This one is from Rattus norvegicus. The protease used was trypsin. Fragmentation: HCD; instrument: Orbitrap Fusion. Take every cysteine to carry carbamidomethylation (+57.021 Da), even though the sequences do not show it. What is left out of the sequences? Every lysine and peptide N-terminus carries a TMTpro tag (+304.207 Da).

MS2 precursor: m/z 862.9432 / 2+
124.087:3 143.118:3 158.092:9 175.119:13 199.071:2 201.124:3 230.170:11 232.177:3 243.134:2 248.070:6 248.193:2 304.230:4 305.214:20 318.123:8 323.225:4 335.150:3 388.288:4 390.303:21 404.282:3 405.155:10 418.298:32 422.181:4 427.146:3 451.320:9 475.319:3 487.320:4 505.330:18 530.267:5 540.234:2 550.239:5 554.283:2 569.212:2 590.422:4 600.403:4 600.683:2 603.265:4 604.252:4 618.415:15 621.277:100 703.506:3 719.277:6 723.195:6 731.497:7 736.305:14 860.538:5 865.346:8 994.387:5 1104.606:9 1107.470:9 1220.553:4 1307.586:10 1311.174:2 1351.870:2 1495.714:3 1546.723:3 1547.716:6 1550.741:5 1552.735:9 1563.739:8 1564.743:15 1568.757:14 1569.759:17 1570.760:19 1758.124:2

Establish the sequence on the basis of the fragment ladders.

Converting the precursor at m/z 862.9432 (2+) to neutral mass gives 1723.872 Da.

From a start of water plus a proton (19.018), the y ions read from the C-terminal end:
y1 175.119: +156.101 = R
y2 335.150: +160.031 = C(+57.02)
y3 422.181: +87.031 = S
y4 550.239: +128.058 = Q
y5 621.277: +71.038 = A
y6 736.305: +115.028 = D
y7 865.346: +129.041 = E
y8 994.387: +129.041 = E
y9 1107.470: +113.083 = L/I
y10 1220.553: +113.083 = L/I
y11 1307.586: +87.033 = S
The last y ion falls 417.29 short of MH+, which corresponds to L/I with the terminal +304.21

b-ion ladder, read starting at the N-terminus, from a single proton (1.007):
b1 418.298: +417.291 = L/I with the terminal +304.21
b2 505.330: +87.032 = S
b3 618.415: +113.085 = L/I
b4 731.497: +113.082 = L/I
b5 860.538: +129.041 = E
b7 1104.606: +244.068 = perhaps D + E (order unknown)

Matched peptide: LSLLEEDAQSCR. Calculated mass: 1723.874 Da. Caveat: nothing in these steps tells L from I.

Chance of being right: 0.99
Fragment ions:
158.092 y1-NH3
175.119 y1
201.124 internal SL
243.134 internal LE
248.070 internal SC
305.214 intact tag
318.123 y2-NH3
335.150 y2
390.303 a1
405.155 y3-NH3
418.298 b1
422.181 y3
487.320 b2-H2O
505.330 b2
550.239 y4
590.422 a3
600.403 b3-H2O
603.265 y5-H2O
604.252 y5-NH3
618.415 b3
621.277 y5
703.506 a4
719.277 y6-NH3
731.497 b4
736.305 y6
860.538 b5
865.346 y7
994.387 y8
1104.606 b7
1107.470 y9
1220.553 y10
1307.586 y11